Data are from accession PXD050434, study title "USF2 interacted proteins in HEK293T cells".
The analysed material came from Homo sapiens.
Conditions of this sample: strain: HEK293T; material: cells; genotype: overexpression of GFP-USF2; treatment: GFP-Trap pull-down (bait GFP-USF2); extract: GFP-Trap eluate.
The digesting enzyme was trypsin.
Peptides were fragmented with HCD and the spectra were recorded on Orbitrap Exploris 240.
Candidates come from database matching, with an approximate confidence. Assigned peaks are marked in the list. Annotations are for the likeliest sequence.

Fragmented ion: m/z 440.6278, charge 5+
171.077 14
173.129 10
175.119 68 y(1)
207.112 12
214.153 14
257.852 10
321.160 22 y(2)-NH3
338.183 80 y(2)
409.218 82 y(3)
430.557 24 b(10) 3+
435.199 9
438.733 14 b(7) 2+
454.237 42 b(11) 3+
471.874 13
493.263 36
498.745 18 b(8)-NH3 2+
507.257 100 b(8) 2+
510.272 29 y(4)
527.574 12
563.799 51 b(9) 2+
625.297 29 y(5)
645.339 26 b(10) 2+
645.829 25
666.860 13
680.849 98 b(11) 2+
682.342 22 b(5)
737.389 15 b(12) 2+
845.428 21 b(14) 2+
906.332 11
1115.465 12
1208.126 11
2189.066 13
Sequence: KRHEMPPHIYAITDTAYR
Reliability: 99%
Lower-ranked matches: -
Elemental formula: C98H151N29O27S; Matched intensity: 78%; Cleavages seen: 12 of 17; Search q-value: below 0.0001; Taxon: Homo sapiens; Order taken from the database: K1-M5